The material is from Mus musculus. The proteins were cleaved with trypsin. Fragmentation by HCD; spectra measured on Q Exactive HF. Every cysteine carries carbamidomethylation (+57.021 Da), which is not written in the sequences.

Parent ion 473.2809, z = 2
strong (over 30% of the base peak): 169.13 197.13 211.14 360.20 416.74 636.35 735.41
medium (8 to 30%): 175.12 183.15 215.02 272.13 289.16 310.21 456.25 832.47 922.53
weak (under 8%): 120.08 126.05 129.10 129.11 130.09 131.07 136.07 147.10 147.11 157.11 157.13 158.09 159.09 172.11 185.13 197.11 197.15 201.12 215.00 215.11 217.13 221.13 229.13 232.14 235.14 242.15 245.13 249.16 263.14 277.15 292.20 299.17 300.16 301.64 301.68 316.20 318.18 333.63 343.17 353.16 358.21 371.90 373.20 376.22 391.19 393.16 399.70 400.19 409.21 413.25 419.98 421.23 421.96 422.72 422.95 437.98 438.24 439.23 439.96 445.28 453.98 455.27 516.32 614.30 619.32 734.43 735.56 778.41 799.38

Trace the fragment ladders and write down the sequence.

The precursor's neutral mass is 944.547 Da, given m/z 473.2809 and charge 2+.

y ions in order from the C-terminus, measured from water plus a proton (19.018):
y1 175.12: +156.10 = R
y2 232.14: +57.02 = G
y3 289.16: +57.02 = G
y4 360.20: +71.04 = A
y6 636.35: +276.15 = a gap that could be L/I + Y
y7 735.41: +99.06 = V
y8 832.47: +97.06 = P
What remains between the final y ion and the whole peptide (MH+)? 113.08 = L/I

b series | from N-terminus | start H+ (1.007):
b2 211.14: +210.13 = a gap that could be L/I + P
b3 310.21: +99.07 = V

Combined: LPV<276.15>AGGR. These steps give only the mass of each gap. Read L as L or I.

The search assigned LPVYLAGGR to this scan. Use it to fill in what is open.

276.15 Da is YL, whose residues add up to 276.147.
The peptide's calculated mass is 944.544 Da.

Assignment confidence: 99%
Peak labels:
129.11: immonium R
136.07: immonium Y
157.11: y1-H2O
157.13: internal LA-CO
158.09: y1-NH3
169.13: internal PV-CO
175.12: y1
183.15: a2
185.13: internal LA
197.13: internal PV
211.14: b2
215.11: y2-NH3
232.14: y2
235.14: internal VY-CO
242.15: internal LAG
249.16: internal YL-CO
263.14: internal VY
272.13: y3-NH3
277.15: internal YL
289.16: y3
292.20: b3-H2O
299.17: internal LAGG
310.21: b3
343.17: y4-NH3
360.20: y4
376.22: internal VYL
416.74: y8++
455.27: b4-H2O
456.25: y5-NH3
619.32: y6-NH3
636.35: y6
735.41: y7
832.47: y8